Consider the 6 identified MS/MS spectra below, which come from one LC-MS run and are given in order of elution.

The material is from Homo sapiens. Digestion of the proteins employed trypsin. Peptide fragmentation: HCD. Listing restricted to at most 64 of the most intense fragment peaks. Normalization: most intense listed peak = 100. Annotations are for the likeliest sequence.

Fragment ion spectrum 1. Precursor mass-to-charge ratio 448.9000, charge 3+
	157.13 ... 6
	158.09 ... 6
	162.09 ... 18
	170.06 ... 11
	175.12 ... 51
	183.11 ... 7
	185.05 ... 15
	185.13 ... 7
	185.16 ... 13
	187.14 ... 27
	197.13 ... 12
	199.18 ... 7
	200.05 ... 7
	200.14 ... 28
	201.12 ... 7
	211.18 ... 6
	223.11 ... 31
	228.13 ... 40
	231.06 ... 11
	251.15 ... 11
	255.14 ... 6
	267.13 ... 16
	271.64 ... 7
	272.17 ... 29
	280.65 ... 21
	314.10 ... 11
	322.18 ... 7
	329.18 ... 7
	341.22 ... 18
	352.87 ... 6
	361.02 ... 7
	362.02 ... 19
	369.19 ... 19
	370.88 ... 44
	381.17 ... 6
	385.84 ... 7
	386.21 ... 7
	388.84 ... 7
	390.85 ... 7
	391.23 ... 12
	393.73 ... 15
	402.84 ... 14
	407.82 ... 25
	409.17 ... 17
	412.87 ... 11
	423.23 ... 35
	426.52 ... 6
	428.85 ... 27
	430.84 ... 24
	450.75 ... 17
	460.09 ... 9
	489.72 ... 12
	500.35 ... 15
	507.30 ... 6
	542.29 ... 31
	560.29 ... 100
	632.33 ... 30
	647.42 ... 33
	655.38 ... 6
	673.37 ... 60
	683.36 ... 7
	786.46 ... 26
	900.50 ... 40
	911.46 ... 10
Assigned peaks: 560.29 y4, 673.37 y5, 175.12 y1, 900.50 y7, 423.23 y3, 786.46 y6, 280.65 y4 2+, 341.22 internal INL, 450.75 y7 2+, 393.73 y6 2+, 231.06 b2, 314.10 b3-H2O, 271.64 y4-H2O 2+, 329.18 internal TIN, 322.18 y2, 507.30 y8 2+, 158.09 y1-NH3
Ranked matches: {"DN(deam)TINLIHTFR": "99%"}
Precursor mass error: -3.9 ppm; Backbone bonds with an ion: 9 of 10

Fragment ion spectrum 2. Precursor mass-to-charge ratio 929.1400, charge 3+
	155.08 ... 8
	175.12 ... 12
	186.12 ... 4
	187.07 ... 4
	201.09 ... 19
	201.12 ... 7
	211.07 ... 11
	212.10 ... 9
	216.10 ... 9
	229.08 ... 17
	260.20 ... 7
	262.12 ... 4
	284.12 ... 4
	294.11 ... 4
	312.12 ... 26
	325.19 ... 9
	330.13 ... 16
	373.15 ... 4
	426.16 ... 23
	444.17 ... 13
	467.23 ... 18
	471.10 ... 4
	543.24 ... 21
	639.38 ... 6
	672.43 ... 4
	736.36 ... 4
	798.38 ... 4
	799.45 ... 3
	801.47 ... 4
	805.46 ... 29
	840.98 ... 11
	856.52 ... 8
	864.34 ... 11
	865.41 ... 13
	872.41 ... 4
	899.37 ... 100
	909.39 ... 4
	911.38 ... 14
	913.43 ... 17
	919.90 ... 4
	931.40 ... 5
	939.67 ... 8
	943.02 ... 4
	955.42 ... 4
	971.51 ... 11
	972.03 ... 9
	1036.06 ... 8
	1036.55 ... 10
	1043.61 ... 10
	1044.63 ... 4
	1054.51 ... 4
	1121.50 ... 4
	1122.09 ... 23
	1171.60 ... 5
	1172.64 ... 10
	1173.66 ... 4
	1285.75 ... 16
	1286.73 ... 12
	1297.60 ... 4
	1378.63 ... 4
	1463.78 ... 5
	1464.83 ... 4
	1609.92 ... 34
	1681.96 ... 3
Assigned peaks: 1609.92 y14, 805.46 y14 2+, 312.12 b3-H2O, 1122.09 y21 2+, 426.16 b4-H2O, 543.24 b5, 201.09 a2, 229.08 b2, 1285.75 y11, 330.13 b3, 444.17 b4, 211.07 b2-H2O, 840.98 y15 2+, 1043.61 y9, 1172.64 y10, 325.19 internal PNI, 216.10 internal TN, 212.10 internal PN, 1036.06 y19 2+, 260.20 y2, 1171.60 y22 2+, 187.07 internal EG, 672.43 y6, 943.02 y17 2+, 262.12 internal GGF, 801.47 y7
Ranked matches: {"(ac)-DATNVGDEGGFAPNILENKEGLELLK": "99%"}
Precursor mass error: +5.9 ppm; Backbone bonds with an ion: 14 of 25

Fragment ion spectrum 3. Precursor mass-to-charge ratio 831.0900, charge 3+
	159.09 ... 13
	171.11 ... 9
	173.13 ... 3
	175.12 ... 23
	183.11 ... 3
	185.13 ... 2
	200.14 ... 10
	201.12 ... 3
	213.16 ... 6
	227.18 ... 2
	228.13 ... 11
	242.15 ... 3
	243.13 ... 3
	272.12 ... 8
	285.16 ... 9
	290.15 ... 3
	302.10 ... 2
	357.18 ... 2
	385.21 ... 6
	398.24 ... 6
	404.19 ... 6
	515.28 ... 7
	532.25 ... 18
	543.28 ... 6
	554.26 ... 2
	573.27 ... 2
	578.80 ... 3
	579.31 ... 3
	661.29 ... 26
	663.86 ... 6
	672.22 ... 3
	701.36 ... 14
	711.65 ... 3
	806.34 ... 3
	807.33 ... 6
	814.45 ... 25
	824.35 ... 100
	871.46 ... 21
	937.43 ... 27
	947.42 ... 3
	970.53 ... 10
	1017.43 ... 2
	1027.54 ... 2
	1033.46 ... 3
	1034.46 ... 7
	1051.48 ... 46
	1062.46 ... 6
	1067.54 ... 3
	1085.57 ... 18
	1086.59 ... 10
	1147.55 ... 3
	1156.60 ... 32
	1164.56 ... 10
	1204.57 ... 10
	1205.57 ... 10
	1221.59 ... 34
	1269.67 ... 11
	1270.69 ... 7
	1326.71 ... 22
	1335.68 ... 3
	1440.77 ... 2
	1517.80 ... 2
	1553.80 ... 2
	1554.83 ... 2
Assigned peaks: 824.35 y6, 1051.48 y8, 1221.59 y10, 1156.60 b11, 937.43 y7, 661.29 y5, 814.45 b7, 175.12 y1, 1326.71 b13, 871.46 b8, 532.25 y4, 1085.57 b10, 701.36 b6, 159.09 imm W, 1269.67 b12, 228.13 internal LN, 1205.57 y10-NH3 iso1, 1164.56 y9, 200.14 internal LN-CO, 970.53 b9, 1204.57 y10-NH3, 285.16 internal GLN, 171.11 internal LG, 272.12 internal GVD, 1034.46 y8-NH3, 515.28 b5, 385.21 internal LGVD, 543.28 b10 2+, 398.24 internal LGLN, 663.86 b13 2+, 807.33 y6-NH3, 404.19 y3, 290.15 y2, 1033.46 y8-H2O, 579.31 b11 2+ iso1, 242.15 internal ALG, 806.34 y6-H2O, 578.80 b11 2+, 243.13 internal EL, 1147.55 y9-NH3, 357.18 internal DALG, 185.13 internal AL
Ranked matches: {"KGSELWLGVDALGLNIYEQNDR picked at isotope +1": "90%"}
Backbone bonds with an ion: 17 of 21

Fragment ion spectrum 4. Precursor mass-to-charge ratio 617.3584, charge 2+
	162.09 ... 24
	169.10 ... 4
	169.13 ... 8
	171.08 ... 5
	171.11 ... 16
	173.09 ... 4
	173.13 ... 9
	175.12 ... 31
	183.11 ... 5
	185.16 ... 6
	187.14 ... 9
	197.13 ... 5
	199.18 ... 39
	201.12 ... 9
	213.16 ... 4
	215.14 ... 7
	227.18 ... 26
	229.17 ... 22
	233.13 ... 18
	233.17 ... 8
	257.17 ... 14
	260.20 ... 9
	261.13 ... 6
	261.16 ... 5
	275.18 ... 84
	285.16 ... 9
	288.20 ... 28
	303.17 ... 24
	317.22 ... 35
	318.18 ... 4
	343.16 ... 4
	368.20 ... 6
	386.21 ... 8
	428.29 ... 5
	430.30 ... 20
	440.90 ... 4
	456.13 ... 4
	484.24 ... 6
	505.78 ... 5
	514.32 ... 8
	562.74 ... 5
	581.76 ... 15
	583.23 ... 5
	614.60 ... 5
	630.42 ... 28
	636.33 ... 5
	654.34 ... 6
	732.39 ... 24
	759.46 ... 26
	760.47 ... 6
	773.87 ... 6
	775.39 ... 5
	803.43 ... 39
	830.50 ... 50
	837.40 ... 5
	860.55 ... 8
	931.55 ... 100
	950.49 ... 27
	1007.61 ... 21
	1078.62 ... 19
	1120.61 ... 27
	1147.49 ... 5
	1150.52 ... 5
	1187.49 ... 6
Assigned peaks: 931.55 y9, 275.18 a2, 830.50 y8, 199.18 internal LI-CO, 317.22 y3, 630.42 y6, 227.18 internal LI, 759.46 y7, 303.17 b2, 430.30 y4, 1078.62 y10, 171.11 internal IG, 285.16 b2-H2O, 201.12 internal SL, 260.20 y2, 173.13 internal SL-CO, 386.21 b3-H2O, 183.11 internal SL-H2O, 173.09 internal TA
Ranked matches: {"(ac)-LFTAESLIGLK": "99%"}
Precursor mass error: +0.5 ppm; Backbone bonds with an ion: 8 of 10

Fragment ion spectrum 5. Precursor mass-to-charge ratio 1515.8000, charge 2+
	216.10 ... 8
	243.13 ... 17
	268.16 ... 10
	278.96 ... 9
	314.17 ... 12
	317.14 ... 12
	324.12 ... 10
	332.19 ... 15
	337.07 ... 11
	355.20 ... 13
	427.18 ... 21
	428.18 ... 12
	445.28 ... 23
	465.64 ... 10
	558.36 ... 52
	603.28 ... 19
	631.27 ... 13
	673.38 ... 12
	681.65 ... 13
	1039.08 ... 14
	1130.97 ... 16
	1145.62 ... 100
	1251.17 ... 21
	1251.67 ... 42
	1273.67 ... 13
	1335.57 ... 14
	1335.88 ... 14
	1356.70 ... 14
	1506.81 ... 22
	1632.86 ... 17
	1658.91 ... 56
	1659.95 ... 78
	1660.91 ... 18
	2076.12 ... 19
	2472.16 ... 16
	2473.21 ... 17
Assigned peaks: 1145.62 y10, 1658.91 y16, 558.36 y5, 1251.67 y24 2+ iso1, 445.28 y4, 1251.17 y24 2+, 427.18 internal PDVD, 243.13 b2, 332.19 y3, 631.27 internal PDVDGF, 355.20 internal KPE, 314.17 b3, 673.38 y6, 216.10 internal GAS
Ranked matches: {"ELASQPDVDGFLVGGASLKPEFVDIINAK picked at isotope +1": "90%"}
Backbone bonds with an ion: 9 of 28

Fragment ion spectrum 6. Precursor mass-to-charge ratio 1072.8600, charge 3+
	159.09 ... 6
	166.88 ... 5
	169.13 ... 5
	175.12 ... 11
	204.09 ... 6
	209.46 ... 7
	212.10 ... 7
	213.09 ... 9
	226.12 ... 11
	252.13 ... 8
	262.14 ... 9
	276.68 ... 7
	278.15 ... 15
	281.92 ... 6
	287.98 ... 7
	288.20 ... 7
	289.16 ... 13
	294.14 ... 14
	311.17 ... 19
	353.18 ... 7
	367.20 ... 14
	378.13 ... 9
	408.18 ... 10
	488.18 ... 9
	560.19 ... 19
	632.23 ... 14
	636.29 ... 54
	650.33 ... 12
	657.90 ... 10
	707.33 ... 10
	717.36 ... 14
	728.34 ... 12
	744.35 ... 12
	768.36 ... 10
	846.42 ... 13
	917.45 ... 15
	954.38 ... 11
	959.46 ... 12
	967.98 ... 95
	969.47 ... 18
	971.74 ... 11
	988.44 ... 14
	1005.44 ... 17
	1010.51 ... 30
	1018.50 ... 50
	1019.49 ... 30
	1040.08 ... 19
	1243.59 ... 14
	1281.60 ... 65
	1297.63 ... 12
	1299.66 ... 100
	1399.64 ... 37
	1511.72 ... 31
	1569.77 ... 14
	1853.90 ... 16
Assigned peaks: 1299.66 y12, 967.98 y19 2+, 1018.50 y9, 1399.64 b25-NH3 2+, 1511.72 y14, 917.45 y8, 988.44 b8-H2O, 367.20 internal PPTA, 717.36 y6, 289.16 y3, 846.42 y7, 650.33 y12 2+, 959.46 b17 2+, 175.12 y1, 226.12 internal AGP, 213.09 internal PD, 159.09 imm W
Ranked matches: {"(carb)-KSDLFQEDLYPPTAGPDPALTAEEWLGGR": "90%"}
Precursor mass error: +5.3 ppm; Backbone bonds with an ion: 9 of 28